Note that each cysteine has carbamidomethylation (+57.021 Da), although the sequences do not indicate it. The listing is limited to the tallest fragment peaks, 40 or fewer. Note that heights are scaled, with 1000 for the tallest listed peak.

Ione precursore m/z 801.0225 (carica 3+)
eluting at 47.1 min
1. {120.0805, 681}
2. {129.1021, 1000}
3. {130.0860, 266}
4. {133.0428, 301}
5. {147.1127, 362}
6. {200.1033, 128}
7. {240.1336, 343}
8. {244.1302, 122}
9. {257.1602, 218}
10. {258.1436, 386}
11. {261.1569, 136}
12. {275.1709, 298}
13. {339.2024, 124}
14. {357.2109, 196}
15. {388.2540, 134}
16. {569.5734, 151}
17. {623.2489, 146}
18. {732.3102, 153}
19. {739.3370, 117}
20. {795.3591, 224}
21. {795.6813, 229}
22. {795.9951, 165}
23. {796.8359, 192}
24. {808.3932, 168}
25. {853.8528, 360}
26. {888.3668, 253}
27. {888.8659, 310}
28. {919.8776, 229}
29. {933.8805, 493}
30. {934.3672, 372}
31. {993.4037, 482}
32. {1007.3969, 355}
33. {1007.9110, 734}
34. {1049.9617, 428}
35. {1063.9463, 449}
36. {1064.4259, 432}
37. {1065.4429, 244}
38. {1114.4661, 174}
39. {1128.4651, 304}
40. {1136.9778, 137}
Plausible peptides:
#1 LCRDELCRCAEENCFIQK (0.90)
Mods: only the fixed ones | Elemental formula: C96H157N31O33S4 | Mass error: +0.6 ppm | Share of listed intensity explained: 47% | Backbone bonds with an ion: 7 of 17 | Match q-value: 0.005 | Protein: Complement C3 (C3, P01024) | Order not shown by the fragments: L1-E11
Identified fragments:
* 129.1021 = y1-H2O
* 120.0805 = imm(F)
* 933.8805 = b14^2
* 1063.9463 = b16^2
* 258.1436 = y2-NH3
* 147.1127 = y1
* 853.8528 = b13^2
* 1007.3969 = b15^2
* 133.0428 = imm(C(cam))
* 275.1709 = y2
* 130.0860 = y1-NH3
* 257.1602 = y2-H2O
* 796.8359 = b12^2
* 732.3102 = b11^2
* 388.2540 = y3

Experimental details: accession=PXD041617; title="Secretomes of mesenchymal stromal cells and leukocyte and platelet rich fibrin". Material from Homo sapiens was analysed. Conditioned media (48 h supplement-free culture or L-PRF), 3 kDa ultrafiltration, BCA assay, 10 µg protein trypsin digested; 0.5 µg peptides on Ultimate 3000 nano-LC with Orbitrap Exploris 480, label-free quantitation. Experimental condition: material: L-PRF conditioned medium; extract: conditioned medium, 3 kDa ultrafiltration. Digestion of the proteins employed trypsin. Method used for fragmentation: HCD.